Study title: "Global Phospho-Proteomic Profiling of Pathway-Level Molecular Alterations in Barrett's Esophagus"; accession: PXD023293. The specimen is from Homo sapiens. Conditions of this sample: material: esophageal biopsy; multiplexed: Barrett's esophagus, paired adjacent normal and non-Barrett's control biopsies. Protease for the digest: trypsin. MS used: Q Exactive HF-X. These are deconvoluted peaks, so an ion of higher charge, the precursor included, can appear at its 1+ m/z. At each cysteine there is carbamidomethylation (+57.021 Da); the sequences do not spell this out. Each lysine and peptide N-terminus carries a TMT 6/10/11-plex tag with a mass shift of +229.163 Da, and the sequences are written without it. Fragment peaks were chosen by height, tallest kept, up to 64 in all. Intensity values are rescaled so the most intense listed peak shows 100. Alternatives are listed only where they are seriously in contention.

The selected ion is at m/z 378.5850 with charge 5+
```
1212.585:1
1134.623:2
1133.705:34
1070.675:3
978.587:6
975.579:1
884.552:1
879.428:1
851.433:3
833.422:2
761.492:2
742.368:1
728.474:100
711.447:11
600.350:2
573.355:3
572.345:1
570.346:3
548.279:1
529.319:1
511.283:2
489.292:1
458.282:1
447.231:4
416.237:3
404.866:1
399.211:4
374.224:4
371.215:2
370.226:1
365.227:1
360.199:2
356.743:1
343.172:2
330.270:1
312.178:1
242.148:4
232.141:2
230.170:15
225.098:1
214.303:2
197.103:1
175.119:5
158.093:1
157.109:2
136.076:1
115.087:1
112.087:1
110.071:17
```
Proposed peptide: SGHSGSHHSHTTSQGR [confident]
Monoisotopic mass: 1887.8887 Da | Explained intensity: 24% | Cleavages seen: 9 of 15 | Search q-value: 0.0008 | Source protein: Filaggrin (FLG, P20930) | Species: Homo sapiens | Order not fixed by the main ion series: S1-G2, S4-S6, H8-T11
Interpreted peaks: 175.12 -> y1, 232.14 -> y2, 360.20 -> y3, 447.23 -> y4, 548.28 -> y5, 374.22 -> b2, 511.28 -> b3, 742.37 -> b6, 879.43 -> b7, 157.11 -> y1-H2O, 158.09 -> y1-NH3, 343.17 -> y3-NH3, 851.43 -> a7, 110.07 -> imm H, 112.09 -> imm R-NH3, 230.17 -> cleaved tag